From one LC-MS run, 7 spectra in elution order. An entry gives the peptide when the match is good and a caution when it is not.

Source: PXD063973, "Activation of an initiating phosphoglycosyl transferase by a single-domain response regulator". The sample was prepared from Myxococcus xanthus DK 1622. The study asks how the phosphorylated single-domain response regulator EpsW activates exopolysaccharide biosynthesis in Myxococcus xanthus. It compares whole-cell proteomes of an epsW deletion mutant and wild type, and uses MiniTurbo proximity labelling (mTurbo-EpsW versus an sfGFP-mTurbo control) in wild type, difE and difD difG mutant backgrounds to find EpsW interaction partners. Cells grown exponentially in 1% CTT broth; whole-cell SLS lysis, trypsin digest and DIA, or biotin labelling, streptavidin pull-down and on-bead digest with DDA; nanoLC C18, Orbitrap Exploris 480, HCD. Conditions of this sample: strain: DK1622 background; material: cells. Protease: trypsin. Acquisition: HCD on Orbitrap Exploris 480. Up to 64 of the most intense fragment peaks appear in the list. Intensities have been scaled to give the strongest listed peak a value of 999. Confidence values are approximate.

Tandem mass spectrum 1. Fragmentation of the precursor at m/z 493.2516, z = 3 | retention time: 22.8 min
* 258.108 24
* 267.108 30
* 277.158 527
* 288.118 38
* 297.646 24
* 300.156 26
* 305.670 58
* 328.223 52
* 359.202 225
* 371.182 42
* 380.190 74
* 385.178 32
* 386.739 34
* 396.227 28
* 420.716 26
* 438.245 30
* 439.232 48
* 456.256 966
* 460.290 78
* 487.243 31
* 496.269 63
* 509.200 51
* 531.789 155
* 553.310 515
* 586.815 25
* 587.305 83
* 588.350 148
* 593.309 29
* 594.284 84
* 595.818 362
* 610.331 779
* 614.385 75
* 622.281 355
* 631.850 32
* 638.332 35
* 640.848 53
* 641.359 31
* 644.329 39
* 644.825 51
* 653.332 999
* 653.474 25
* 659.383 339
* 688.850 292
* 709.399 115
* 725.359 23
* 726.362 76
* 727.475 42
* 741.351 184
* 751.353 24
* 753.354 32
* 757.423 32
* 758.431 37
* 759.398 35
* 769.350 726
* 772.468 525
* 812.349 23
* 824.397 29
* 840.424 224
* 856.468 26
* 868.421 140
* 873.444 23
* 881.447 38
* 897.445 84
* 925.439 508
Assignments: no assignments
Interpretation: none found
Observed mass: 1476.733 Da

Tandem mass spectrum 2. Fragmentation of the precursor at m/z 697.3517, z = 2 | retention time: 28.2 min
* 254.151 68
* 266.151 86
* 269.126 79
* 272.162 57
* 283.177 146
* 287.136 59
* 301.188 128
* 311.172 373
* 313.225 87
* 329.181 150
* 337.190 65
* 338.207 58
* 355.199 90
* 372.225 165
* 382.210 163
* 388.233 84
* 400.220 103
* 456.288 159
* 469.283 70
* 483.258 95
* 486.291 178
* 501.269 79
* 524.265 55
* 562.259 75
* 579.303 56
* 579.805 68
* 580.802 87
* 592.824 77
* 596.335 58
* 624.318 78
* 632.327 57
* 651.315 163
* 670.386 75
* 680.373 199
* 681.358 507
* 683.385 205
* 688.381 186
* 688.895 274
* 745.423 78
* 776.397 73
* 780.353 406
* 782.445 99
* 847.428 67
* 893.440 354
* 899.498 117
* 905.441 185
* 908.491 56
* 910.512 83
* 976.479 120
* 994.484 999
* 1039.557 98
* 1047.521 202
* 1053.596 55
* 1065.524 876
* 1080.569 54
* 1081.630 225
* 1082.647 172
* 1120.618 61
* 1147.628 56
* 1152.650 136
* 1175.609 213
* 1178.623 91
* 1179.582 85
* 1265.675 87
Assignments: y5 at 651.315; y6 at 780.353; y7 at 893.440; y8 at 994.484; y9 at 1065.524; b4 at 329.181; b5 at 400.220; b6 at 501.269; b9 at 899.498; b11 at 1175.609; y8-H2O at 976.479; y9-H2O at 1047.521; y9-H2O++ at 524.265; y10-H2O++ at 580.802; y11-H2O++ at 624.318; b4-H2O at 311.172; b5-H2O at 382.210; b6-H2O at 483.258; b7-H2O at 596.335; b11-H2O++ at 579.303; a4 at 301.188; a5 at 372.225; ASL-H2O internal at 254.151; ASL internal at 272.162; b11-H2O++ iso1 at 579.805
Interpretation: GASLATLERFEEA - very strong, 99%
Modified residues: none
Elemental formula: C60H96N16O22
Theoretical neutral mass: 1392.6885 Da
Matched intensity: 53%
Protein match: Tetratricopeptide repeat protein (MXAN_3218, Q1D7F6)
Observed mass: 1392.689 Da

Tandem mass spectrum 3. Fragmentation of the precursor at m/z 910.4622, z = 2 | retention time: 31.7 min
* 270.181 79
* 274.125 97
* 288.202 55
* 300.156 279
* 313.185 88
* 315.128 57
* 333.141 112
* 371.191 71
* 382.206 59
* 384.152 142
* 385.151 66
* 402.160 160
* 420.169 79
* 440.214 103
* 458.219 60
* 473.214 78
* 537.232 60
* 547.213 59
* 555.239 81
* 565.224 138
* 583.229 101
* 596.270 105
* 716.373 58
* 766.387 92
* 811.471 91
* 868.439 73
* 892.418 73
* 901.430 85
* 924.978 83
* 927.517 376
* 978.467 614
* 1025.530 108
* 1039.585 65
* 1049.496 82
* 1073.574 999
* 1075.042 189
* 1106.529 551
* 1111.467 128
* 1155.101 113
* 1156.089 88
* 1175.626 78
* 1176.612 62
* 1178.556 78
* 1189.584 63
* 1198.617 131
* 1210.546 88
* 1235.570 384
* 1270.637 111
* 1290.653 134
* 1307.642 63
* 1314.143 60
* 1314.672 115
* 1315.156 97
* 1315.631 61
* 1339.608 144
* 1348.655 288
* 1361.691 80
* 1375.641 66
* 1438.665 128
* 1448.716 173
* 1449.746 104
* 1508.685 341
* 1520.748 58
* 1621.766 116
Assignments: y8 at 927.517; y10 at 1175.626; y11 at 1290.653; y12 at 1361.691; y13 at 1448.716; b3 at 300.156; b4 at 371.191; b5 at 458.219; b9 at 892.418; b5-H2O at 440.214; parent-NH3++ at 901.430
Interpretation: DLAASADTFPQDVVELK at M+1 - strong, 90%
Modified residues: none
Elemental formula: C80H127N19O29
Theoretical neutral mass: 1817.9047 Da
Matched intensity: 17%
Protein match: Luciferase-like monooxygenase (MXAN_5094, Q1D275)
Observed mass: 1818.910 Da (M+1 peak)

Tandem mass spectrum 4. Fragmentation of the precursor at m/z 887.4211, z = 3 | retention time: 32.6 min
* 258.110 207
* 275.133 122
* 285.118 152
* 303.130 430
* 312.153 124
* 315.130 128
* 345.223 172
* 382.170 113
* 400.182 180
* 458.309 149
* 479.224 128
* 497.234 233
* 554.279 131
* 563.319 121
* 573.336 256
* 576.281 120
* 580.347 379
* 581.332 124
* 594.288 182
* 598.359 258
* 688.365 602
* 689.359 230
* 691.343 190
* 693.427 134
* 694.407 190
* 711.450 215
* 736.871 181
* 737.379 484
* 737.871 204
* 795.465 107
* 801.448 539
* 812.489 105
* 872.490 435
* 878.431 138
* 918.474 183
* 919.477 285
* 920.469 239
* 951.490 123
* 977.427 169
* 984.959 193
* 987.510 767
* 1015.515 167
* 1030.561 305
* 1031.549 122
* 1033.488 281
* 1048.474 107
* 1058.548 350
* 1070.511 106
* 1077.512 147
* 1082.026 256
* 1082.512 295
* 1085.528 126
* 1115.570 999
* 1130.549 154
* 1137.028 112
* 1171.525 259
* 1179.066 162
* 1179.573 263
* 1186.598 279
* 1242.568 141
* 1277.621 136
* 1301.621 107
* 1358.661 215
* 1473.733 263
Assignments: y3 at 345.223; y4 at 458.309; y5 at 573.336; y6 at 688.365; y7 at 801.448; y8 at 872.490; y9 at 987.510; y10 at 1058.548; y11 at 1115.570; y12 at 1186.598; y14 at 1358.661; y20++ at 984.959; y21++ at 1033.488; y22++ at 1082.026; y23++ at 1130.549; y24++ at 1179.066; b4 at 303.130; b5 at 400.182; b6 at 497.234; b7 at 594.288; b8 at 691.343; b12 at 1085.528; b4-H2O at 285.118; b5-H2O at 382.170; b6-H2O at 479.224; b7-H2O at 576.281; a4 at 275.133; ADA internal at 258.110; DAGA internal at 315.130; y24++ iso1 at 1179.573
Interpretation: GSASPPPPPPEATDGDAGADALDDLLGR at M+1 - very strong, 99%
Modified residues: none
Elemental formula: C112H175N31O44
Theoretical neutral mass: 2658.2409 Da
Matched intensity: 57%
Protein match: General secretion pathway protein E, N-terminal domain protein (MXAN_4666, Q1D3E1)
Observed mass: 2659.241 Da (M+1 peak)

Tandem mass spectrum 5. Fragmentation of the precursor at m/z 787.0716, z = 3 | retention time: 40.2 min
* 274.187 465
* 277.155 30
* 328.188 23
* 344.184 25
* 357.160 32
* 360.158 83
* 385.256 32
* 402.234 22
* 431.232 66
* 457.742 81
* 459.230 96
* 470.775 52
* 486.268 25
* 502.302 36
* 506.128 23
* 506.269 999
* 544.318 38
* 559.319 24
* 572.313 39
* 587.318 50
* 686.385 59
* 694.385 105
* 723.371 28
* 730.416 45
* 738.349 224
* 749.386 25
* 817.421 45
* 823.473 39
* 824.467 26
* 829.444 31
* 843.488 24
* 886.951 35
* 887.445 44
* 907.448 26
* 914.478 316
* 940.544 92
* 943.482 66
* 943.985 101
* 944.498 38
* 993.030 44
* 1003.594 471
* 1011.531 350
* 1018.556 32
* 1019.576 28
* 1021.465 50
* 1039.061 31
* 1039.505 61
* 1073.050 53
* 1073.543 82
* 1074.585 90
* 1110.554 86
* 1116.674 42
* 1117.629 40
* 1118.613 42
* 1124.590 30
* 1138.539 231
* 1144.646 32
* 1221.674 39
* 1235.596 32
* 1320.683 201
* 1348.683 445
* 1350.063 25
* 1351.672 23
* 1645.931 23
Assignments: y2 at 274.187; y4 at 486.268; y6 at 686.385; y7 at 817.421; y8 at 914.478; y8++ at 457.742; y9 at 1011.531; y9++ at 506.269; y11 at 1221.674; y15++ at 829.444; y16++ at 886.951; y17++ at 943.482; y18++ at 993.030; y19++ at 1073.050; b5 at 587.318; b10 at 1138.539; b11 at 1235.596; b12 at 1348.683; b3-H2O at 357.160; b9-H2O at 1021.465; a10 at 1110.554; a12 at 1320.683; VID internal at 328.188; y16++ iso1 at 887.445; y17++ iso1 at 943.985; y19++ iso1 at 1073.543
Interpretation: LTC(+57.02)VIDDISVPLPPMVTPDVR plus a sodium ion in place of a proton (+21.982 Da), site not determined - strong, 90%
Protein match: LarA-like N-terminal domain-containing protein (MXAN_1529, Q1DC42)
Observed mass: 2358.193 Da

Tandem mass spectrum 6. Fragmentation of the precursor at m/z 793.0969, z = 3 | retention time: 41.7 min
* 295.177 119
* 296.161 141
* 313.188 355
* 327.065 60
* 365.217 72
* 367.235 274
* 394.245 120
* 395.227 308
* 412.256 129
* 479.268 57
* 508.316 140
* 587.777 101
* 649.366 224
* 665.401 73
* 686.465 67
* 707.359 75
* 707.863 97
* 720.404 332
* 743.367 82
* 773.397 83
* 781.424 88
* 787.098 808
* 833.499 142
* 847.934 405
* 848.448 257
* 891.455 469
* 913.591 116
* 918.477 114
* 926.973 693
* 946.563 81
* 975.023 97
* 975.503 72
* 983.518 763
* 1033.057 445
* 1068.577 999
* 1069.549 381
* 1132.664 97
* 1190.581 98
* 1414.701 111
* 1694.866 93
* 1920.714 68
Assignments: y3 at 365.217; y4 at 479.268; y6 at 649.366; y7 at 720.404; y8 at 833.499; y9 at 946.563; y13++ at 707.359; y16 at 1694.866; y16++ at 847.934; y17++ at 891.455; y18++ at 926.973; y19++ at 983.518; y20++ at 1033.057; y21++ at 1068.577; b3 at 313.188; b4 at 412.256; y18-NH3++ at 918.477; b3-H2O at 295.177; b3-NH3 at 296.161; b4-H2O at 394.245; b4-NH3 at 395.227; b5-NH3 at 508.316; b7-H2O at 665.401; b14-NH3 at 1414.701; parent-H2O+++ at 787.098; y13++ iso1 at 707.863
Interpretation: QLAVLASPLASNEDLLAGLNFAK with a sodium ion in place of a proton (+21.982 Da); the site is not settled - strong, 90%
Protein match: NADH dehydrogenase I, G subunit (MXAN_2728, Q1D8S8)
Observed mass: 2376.269 Da

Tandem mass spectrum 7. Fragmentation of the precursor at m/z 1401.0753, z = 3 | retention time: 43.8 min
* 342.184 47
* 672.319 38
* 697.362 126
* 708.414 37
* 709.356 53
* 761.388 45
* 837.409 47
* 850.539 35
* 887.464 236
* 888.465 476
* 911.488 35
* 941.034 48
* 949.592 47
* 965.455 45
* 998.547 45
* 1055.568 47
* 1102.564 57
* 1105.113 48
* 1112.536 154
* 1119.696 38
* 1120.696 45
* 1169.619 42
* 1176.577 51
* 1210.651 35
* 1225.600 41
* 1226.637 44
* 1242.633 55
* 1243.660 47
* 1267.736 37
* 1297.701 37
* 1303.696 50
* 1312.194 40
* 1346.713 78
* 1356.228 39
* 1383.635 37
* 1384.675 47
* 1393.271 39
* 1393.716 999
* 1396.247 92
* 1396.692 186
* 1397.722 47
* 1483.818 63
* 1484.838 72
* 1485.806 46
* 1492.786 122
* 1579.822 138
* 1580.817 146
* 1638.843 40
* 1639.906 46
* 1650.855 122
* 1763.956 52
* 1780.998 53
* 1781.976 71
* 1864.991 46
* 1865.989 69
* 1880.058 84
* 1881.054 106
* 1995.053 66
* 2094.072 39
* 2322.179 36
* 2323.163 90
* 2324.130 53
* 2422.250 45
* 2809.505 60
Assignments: y7 at 709.356; y8 at 837.409; y10 at 1112.536; y13 at 1393.716; y13++ at 697.362; y14 at 1492.786; y15 at 1579.822; y16 at 1650.855; y17 at 1763.956; y18 at 1864.991; y22 at 2322.179; b9 at 949.592; b11 at 1119.696; b14 at 1483.818; b17 at 1780.998; b18 at 1880.058; b19 at 1995.053; b23-H2O++ at 1210.651; b26-NH3++ at 1346.713; b27-NH3++ at 1396.247; PPF internal at 342.184; b11 iso1 at 1120.696; y15 iso1 at 1580.817; y18 iso1 at 1865.989; b18 iso1 at 1881.054
Interpretation: LKPPFPAVVGLFGC(+57.02)PTVVN(+0.98)NVETLASVPAIFQQGAEAYAK - weak, 40%; else LKPPFPAVVGLFGC(+57.02)PTVVNN(+0.98)VETLASVPAIFQQGAEAYAK - very weak, 30%; else LKPPFPAVVGLFGC(+57.02)PTVVNNVETLASVPAIFQQGAEAYAK at M+1 - very weak, 20%
Deamidation and a 13C precursor both add about 1 Da.
Protein match: NADH-quinone oxidoreductase subunit F (MXAN_1085, Q1DDC8)
Observed mass: 4200.204 Da